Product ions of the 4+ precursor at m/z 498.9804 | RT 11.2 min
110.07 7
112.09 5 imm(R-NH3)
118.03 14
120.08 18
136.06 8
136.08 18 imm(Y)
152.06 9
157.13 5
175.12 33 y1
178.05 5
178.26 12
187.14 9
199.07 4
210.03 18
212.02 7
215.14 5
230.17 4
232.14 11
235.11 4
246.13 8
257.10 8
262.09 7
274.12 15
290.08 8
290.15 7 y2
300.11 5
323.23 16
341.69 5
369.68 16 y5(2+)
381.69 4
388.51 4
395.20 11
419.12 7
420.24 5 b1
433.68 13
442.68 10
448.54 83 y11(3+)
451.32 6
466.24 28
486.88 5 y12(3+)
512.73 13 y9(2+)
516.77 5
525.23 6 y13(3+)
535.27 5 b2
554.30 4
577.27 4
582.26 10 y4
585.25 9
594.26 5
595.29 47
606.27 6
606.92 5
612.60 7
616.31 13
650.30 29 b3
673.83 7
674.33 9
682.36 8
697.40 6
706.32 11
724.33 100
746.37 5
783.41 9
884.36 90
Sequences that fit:
- [TMTpro]-DDDYRGGGDRYEDR (prob. 99%)
Elemental formula: C75[13C]7H122N24[15N]2O32; Backbone bonds with an ion: 8 of 13; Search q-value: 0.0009; Source protein: Eukaryotic translation initiation factor 4B (Eif4b, Q8BGD9); Organism: Mus musculus; Residues the ladder does not order: Y4-R5, G6-D9, Y11-E12

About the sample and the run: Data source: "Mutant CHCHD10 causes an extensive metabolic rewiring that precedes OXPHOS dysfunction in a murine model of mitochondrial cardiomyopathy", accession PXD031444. Species sampled: Mus musculus. Sample conditions: material: heart. enzyme=trypsin. Note that the data were acquired on Orbitrap Fusion Lumos with HCD fragmentation.